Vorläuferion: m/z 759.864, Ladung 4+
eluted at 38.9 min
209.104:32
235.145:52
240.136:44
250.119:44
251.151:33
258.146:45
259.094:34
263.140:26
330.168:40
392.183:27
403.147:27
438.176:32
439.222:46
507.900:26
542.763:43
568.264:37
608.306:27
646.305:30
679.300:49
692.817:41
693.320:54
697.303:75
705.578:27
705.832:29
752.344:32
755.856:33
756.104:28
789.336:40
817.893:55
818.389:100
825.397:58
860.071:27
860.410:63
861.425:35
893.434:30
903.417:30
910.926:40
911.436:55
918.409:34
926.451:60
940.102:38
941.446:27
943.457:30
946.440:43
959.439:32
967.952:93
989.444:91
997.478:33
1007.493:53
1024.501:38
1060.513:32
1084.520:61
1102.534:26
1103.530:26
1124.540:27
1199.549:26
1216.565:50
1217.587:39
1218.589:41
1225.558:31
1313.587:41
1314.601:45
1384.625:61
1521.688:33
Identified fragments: 439.222 (y3) | 568.264 (y4) | 697.303 (y5) | 825.397 (y6) | 926.451 (y7) | 997.478 (y8) | 1084.520 (y9) | 542.763 (y9 2+) | 1199.549 (y10) | 1313.587 (y11) | 1384.625 (y12) | 692.817 (y12 2+) | 1521.688 (y13) | 507.900 (y13 3+) | 817.893 (y14 2+) | 910.926 (y15 2+) | 967.952 (y16 2+) | 1024.501 (y17 2+) | 1124.540 (y19 2+) | 1225.558 (y21 2+) | 860.071 (y22 3+) | 330.168 (b3) | 918.409 (b8) | 989.444 (b9) | 1102.534 (b10) | 1216.565 (b11) | 258.146 (y2-H2O) | 679.300 (y5-H2O) | 752.344 (y13-H2O 2+) | 959.439 (y16-NH3 2+) | 693.320 (b12-NH3 2+) | 818.389 (b14-NH3 2+) | 209.104 (HA internal) | 251.151 (LH internal) | 259.094 (EE internal) | 403.147 (SDEA internal) | 438.176 (HAND internal) | 860.410 (y22 3+ isotope) | 1103.530 (b10 isotope) | 1314.601 (y11 isotope)
What it could be:
- TVEEKSDEAINWLHANDSATKEEYEK - firm, 99%
Molecular formula: C130H198N34O50
Matched intensity: 68%
Bonds covered: 20 of 25
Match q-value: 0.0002
Neutral mass: 3035.427 Da

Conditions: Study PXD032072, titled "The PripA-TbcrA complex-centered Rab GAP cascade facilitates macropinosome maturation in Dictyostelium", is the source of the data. The sample is from Dictyostelium discoideum. The proteins had been digested by trypsin. Instrument used: Q Exactive. Fragmentation used: HCD.